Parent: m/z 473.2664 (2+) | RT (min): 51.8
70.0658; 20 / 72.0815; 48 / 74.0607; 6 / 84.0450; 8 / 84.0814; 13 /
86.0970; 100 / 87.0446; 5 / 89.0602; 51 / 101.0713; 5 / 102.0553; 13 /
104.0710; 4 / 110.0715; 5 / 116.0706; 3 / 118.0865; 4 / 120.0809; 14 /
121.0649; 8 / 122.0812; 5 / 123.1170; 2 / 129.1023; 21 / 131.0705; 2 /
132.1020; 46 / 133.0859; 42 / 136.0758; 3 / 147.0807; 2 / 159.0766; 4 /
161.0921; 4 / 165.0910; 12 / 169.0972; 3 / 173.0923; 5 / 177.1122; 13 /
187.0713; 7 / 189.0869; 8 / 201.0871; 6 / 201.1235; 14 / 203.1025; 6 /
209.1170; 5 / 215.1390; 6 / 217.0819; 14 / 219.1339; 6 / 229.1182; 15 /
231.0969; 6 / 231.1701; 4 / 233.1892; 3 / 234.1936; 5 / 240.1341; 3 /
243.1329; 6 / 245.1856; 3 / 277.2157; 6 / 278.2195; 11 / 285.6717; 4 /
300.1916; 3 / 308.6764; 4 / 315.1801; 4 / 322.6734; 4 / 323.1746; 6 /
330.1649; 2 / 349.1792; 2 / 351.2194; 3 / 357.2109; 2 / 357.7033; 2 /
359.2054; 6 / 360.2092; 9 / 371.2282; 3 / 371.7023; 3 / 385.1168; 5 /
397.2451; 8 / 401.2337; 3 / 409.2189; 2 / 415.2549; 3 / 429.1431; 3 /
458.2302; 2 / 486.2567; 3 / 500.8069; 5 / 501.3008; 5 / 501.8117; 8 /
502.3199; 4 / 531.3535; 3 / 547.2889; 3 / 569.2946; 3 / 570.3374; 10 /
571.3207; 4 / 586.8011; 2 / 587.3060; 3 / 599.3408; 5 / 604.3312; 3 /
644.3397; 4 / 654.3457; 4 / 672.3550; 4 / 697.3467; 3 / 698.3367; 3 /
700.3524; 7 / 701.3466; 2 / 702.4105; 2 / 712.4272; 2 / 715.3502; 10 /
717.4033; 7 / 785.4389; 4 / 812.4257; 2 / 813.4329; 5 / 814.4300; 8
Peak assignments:
- y1, 132.1020
- y2, 245.1856
- y3, 360.2092
- y6(2+), 359.2054
- b2, 229.1182
- b3, 330.1649
- b4, 458.2302
- b6, 701.3466
- b7, 814.4300
- y5-NH3, 599.3408
- b5-NH3, 569.2946
- a2, 201.1235
- int. KDL, 357.2109
- immonium V, 72.0815
- immonium T, 74.0607
- immonium E-H2O, 84.0450
- immonium K-NH3, 84.0814
- immonium L/I, 86.0970
- immonium Q, 101.0713
- immonium E, 102.0553
Proposed peptide: VETQKDLL
Assignment confidence: very strong
Molecular formula: C41H72N10O15
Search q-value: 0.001
Precursor neutral mass: 944.518 Da
Stretches of unproven order: V1-E2

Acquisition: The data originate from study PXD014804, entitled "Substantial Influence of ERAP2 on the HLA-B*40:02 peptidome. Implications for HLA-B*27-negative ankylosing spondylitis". Source species: Homo sapiens. The workflow contained no protease digestion step. The fragmentation method was HCD, and the measurements were made on Q Exactive.